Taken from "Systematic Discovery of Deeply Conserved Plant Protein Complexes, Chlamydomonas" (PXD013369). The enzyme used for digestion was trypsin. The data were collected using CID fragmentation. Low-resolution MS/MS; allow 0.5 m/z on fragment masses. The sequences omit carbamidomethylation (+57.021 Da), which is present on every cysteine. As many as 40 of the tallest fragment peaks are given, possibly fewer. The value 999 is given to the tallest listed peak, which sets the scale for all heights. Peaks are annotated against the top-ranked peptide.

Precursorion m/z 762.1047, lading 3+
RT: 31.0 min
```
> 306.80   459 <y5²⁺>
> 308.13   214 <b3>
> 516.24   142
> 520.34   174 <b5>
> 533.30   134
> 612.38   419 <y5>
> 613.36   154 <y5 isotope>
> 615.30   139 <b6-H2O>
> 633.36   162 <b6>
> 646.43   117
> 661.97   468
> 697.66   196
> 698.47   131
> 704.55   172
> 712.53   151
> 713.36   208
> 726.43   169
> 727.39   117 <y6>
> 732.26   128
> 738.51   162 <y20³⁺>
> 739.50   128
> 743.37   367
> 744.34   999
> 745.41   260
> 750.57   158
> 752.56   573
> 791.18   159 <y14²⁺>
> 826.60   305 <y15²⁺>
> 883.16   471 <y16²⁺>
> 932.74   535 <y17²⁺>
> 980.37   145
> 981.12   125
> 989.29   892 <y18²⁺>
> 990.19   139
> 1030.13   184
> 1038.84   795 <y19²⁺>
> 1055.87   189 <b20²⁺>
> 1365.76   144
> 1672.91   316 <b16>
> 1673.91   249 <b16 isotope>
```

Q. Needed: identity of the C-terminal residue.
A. Arginine (R).

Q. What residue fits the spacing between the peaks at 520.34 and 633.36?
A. Difference 113.02, in line with leucine or isoleucine (L/I) (residue mass 113.08).

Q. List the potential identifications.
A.
1) AHVIVIAATNRPNSIDPALRR: confident

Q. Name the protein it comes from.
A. Uncharacterized protein (CHLRE_06g269950v5, A8HW56), residues 346 to 366.

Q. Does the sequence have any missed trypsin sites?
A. Number missed: 1, directly after R20.